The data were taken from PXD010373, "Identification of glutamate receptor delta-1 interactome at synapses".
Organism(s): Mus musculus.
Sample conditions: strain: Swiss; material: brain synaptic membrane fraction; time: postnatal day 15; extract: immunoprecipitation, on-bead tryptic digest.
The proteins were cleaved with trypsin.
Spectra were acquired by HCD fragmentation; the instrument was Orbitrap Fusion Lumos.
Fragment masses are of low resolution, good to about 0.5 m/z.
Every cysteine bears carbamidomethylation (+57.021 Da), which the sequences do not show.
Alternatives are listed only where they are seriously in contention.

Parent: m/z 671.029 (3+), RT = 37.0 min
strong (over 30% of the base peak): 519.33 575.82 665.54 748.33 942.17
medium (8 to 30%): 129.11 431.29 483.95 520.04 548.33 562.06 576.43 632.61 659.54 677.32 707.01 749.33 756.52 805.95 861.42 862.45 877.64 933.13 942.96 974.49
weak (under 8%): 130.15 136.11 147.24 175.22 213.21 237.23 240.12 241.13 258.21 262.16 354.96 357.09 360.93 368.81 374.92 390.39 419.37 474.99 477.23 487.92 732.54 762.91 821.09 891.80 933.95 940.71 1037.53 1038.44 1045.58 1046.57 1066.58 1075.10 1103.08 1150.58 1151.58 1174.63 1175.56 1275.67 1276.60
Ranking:
1. KELEVHTEALIAEASKDK 99%
Molecular formula: C87H147N23O31; Intensity explained: 62%; Bond coverage: 15 of 17; Residues whose order the peaks leave open: S15-K16, D17-K18
Marked peaks: 129.11 is y1-18, 240.12 is b2-18, 258.21 is b2, 262.16 is y2, 368.81 is b6^2+, 419.37 is b7^2+, 431.29 is y8^2+, 477.23 is y4, 483.95 is b8^2+, 487.92 is y9^2+, 519.33 is b9^2+, 548.33 is y5, 575.82 is b10^2+, 632.61 is b11^2+, 677.32 is y6, 707.01 is y13^2+, 732.54 is b13^2+, 748.33 is y7, 749.33 is y7 isotope, 756.52 is y14^2+, 821.09 is y15^2+, 861.42 is y8, 862.45 is y8 isotope, 877.64 is y16^2+, 933.13 is b17^2+ or y17-18^2+, 942.17 is y17^2+, 974.49 is y9, 1037.53 is b9, 1038.44 is b9 isotope, 1045.58 is y10, 1046.57 is y10 isotope, 1150.58 is b10, 1151.58 is b10 isotope, 1174.63 is y11, 1175.56 is y11 isotope, 1275.67 is y12, 1276.60 is y12 isotope